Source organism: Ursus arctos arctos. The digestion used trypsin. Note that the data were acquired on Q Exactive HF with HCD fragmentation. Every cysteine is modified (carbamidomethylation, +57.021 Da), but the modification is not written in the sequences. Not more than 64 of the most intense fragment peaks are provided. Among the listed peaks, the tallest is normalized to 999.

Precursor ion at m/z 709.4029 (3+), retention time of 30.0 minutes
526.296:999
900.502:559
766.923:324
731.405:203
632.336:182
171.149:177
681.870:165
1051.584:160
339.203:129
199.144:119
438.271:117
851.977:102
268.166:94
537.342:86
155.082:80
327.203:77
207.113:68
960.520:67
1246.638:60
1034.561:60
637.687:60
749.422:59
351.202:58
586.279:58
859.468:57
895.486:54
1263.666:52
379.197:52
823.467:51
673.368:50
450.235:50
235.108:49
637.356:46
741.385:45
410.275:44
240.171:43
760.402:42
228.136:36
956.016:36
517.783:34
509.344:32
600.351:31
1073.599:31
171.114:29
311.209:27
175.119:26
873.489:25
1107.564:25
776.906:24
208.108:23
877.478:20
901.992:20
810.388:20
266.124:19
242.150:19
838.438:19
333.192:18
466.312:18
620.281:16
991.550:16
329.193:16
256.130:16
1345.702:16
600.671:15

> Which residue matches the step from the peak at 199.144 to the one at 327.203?
The observed gap, 128.059, agrees with the residue mass of glutamine (Q), 128.059.

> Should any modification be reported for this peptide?
None to report.

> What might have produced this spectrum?
VVQPGIAVVPDPVLRPCPGR
Match confidence: firm

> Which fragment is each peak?
y(1) = 175.119, y(3) = 329.193, y(5) = 586.279, y(9) = 1051.584, y(9) 2+ = 526.296, y(11) = 1263.666, y(11) 2+ = 632.336, y(12) 2+ = 681.870, y(13) 2+ = 731.405, y(14) 2+ = 766.923, y(15) 2+ = 823.467, y(16) 2+ = 851.977, y(17) 2+ = 900.502, y(17) 3+ = 600.671, b(2) = 199.144, b(3) = 327.203, y(7)-NH3 = 838.438, y(9)-NH3 = 1034.561, y(9)-NH3 2+ = 517.783, y(11)-NH3 = 1246.638, y(12)-NH3 = 1345.702, y(18)-NH3 2+ = 956.016, a(2) = 171.149, int(PG) = 155.082, int(GI) = 171.114, int(VQ) = 228.136, int(GIA) = 242.150, int(PGI) = 268.166, int(PGIA) = 339.203, int(PGIAV) = 438.271, int(PVLR) = 466.312, int(PGIAVV) = 537.342